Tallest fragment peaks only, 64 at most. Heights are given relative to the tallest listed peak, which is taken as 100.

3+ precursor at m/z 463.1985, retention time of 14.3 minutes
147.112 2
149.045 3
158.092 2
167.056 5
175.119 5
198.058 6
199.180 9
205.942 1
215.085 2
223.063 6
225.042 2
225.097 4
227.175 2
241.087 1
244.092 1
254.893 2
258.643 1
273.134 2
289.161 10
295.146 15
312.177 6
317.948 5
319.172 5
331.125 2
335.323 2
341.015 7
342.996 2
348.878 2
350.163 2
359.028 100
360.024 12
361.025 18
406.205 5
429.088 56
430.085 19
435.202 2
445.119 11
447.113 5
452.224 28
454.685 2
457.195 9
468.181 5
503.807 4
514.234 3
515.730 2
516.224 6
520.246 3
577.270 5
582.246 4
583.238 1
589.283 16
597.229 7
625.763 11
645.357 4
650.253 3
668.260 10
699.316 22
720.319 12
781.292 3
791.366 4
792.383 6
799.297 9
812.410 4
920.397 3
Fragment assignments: 175.119 y1+ +R, 289.161 y3+ +GG, 452.224 y4+ +Y, 589.283 y5+ +H, 295.146 y5++, 720.319 y6+ +M, 791.366 y7+ +A, 920.397 y8+ +E, 582.246 y10++ +DQ, 625.763 y11++ +S, 225.097 b2+ +HS, 468.181 b4+ +DQ, 597.229 b5+ +E, 668.260 b6+ +A, 799.297 b7+ +M, 158.092 y1-NH3+, 435.202 y4-NH3+, 515.730 y9-H2O++, 516.224 y9-NH3++, 650.253 b6-H2O+, 781.292 b7-H2O+, 457.195 precursor-H2O+++, 331.125 internal-SDQ
Suggested sequence: HSDQEAMHYGGR (99%)
PTMs: none | Chemical formula: C56H82N20O20S | Calculated mass: 1386.5735 Da | Backbone bonds with an ion: 9 of 11 | Observed mass: 1386.574 Da

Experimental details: Sample origin: Arabidopsis thaliana. The study maps nitrogen-dependent interactomes of the SnRK1 and TOR kinase complexes in Arabidopsis PSB-D cell suspension cultures. Bait fusions were analysed by GSrhino affinity purification or TurboID proximity labeling, in triplicate, under 48 h nitrogen starvation or after 1 mM KNO3 repletion (15 min or 1 h), with wild-type or GFP-TurboID negative controls. The proteins had been digested by trypsin. Data acquired on Q Exactive.